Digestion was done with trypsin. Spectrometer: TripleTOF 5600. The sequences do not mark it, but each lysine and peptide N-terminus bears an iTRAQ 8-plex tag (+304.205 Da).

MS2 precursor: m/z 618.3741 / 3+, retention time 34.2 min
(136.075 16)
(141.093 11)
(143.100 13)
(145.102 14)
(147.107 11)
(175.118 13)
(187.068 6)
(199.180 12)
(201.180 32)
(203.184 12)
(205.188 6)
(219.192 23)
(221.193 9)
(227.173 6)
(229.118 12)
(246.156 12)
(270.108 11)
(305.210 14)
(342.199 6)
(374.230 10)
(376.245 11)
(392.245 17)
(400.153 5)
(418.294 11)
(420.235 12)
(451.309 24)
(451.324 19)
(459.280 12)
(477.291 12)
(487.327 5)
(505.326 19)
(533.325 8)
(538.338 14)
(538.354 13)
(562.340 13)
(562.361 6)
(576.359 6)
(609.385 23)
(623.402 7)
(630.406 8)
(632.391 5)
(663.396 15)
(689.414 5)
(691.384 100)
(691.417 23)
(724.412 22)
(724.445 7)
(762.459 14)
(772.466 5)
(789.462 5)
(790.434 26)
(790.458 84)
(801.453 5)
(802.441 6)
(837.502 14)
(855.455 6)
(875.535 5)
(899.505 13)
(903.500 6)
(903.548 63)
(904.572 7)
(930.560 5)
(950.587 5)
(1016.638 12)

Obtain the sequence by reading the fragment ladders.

Precursor m/z 618.3741, charge 3+, neutral mass 1852.100 Da.

Starting from water plus a proton (19.018), the y series reads from the C-terminus:
y1 451.324: +432.306 = K(+304.21)
y2 538.354: +87.030 = S
y3 609.385: +71.031 = A
y4 724.412: +115.027 = D
y5 837.502: +113.090 = L/I
y6 950.587: +113.085 = L/I
Mass difference, last y ion to MH+: 902.52 = residues left unassigned

Starting from a proton (1.007), the b series reads from the N-terminus:
b1 392.245: +391.238 = S with the terminal +304.21
b2 505.326: +113.081 = L/I
b3 562.340: +57.014 = G
b4 691.384: +129.044 = E
b5 790.458: +99.074 = V
b6 903.548: +113.090 = L/I
b7 1016.638: +113.090 = L/I

Sequence matched: SIGEVIIIDASK (theoretical mass 1852.113 Da). The masses do not tell L from I, so that choice is not read from the ladders.

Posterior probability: 99%
Identified fragments:
199.180,int II-CO
227.173,int II
229.118,int EV
305.210,tag ion
342.199,int EVI
392.245,b1
451.324,y1
487.327,b2-H2O
505.326,b2
538.354,y2
562.340,b3
609.385,y3
663.396,a4
691.384,b4
724.412,y4
772.466,b5-H2O
790.458,b5
837.502,y5
903.548,b6
950.587,y6
1016.638,b7